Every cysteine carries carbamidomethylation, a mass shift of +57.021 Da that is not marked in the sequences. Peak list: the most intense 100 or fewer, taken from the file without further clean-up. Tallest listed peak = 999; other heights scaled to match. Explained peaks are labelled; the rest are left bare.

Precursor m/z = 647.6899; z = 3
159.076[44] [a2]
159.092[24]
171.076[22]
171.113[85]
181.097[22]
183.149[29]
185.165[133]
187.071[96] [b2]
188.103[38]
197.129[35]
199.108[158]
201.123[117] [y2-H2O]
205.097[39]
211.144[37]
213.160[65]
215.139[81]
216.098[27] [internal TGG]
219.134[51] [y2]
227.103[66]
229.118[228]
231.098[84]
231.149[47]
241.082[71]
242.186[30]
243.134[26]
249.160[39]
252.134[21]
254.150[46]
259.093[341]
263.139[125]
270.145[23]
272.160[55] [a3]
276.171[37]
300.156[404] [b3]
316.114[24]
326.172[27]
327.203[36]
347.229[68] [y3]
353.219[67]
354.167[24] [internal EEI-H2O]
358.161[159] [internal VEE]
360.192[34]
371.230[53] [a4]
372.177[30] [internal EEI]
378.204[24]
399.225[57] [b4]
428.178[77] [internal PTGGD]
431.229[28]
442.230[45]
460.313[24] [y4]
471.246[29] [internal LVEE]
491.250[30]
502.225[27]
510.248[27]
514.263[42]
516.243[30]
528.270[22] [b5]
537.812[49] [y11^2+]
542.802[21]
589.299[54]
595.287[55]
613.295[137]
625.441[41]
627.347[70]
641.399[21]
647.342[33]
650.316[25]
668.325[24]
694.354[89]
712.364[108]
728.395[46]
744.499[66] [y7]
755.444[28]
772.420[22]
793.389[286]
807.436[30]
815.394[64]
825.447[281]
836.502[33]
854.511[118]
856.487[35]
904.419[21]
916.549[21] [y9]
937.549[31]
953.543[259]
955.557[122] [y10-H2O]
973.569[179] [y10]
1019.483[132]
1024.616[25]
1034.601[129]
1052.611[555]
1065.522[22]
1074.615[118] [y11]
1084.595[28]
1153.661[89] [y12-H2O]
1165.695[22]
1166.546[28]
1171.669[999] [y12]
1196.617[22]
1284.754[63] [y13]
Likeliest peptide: ADLVEEIPTGGDGKVIKVT, probability 0.99
Modifications: none
Monoisotopic mass: 1940.0466 Da
Precursor error: +0.6 ppm
Explained intensity: 37%
Bonds covered: 13 of 18
Protein: T-complex protein 1 subunit delta (cct-4, P47208)
Taxon: Caenorhabditis elegans
Residues whose order the peaks leave open: A1-D2, G11-D12, G13-V15, V18-T19

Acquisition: The sample was obtained from Caenorhabditis elegans. Experimental condition: strain: syp-4::ha(ie29); gfp::cosa-1(meIs8); genotype: HA-tagged SYP-4, GFP-tagged COSA-1; material: meiotic nuclei from germline; time: young adult (48 hours after L1); medium: peptone-enriched nematode growth medium with E. coli OP50; treatment: bait: anti-HA antibody (SYP-4::HA); extract: anti-HA immunoprecipitation, in-gel digestion. Protease for the digest: chymotrypsin.